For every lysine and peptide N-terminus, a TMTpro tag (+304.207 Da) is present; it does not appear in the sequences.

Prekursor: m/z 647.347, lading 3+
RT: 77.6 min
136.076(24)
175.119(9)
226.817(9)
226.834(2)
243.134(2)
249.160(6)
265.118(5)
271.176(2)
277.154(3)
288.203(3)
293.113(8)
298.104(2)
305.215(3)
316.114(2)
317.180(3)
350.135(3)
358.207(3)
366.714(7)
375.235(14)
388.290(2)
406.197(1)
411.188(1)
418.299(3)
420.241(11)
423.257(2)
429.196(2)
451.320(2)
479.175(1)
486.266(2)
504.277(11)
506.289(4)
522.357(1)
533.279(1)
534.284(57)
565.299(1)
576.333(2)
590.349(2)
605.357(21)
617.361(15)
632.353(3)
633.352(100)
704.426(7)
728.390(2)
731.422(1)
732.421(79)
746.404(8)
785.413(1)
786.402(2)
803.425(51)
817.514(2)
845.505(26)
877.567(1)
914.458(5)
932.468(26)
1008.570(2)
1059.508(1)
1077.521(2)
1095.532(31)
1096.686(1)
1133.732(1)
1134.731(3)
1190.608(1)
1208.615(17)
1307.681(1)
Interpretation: DNVVIYEGELESLR, very strong
Mods: only the fixed ones | Chemical formula: C79[13C]7H139N19[15N]2O29 | Calculated monoisotopic mass: 1939.0223 Da | Matched intensity: 92% | Backbone bonds with an ion: 13 of 13 | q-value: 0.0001
Explained peaks:
136.076  Imm-Y
175.119  y1
243.134  int. EL
249.160  int. IY-CO
265.118  int. YE-CO
271.176  y2-NH3
277.154  int. IY
288.203  y2
293.113  int. YE
298.104  int. EGE-H2O
305.215  tag ion
316.114  int. EGE
350.135  int. YEG
358.207  y3-NH3
375.235  y3
406.197  int. IYE
420.241  b1
429.196  int. EGEL
479.175  int. YEGE
486.266  y4-H2O
504.277  y4
506.289  a2
534.284  b2
605.357  a3
617.361  y5
633.352  b3
704.426  a4
728.390  y6-H2O
732.421  b4
746.404  y6
785.413  y7-H2O
786.402  y7-NH3
803.425  y7
817.514  a5
845.505  b5
914.458  y8-H2O
932.468  y8
1008.570  b6
1077.521  y9-H2O
1095.532  y9
1190.608  y10-H2O
1208.615  y10
1307.681  y11

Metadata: Cleaved with trypsin. Instrument | Orbitrap Fusion Lumos.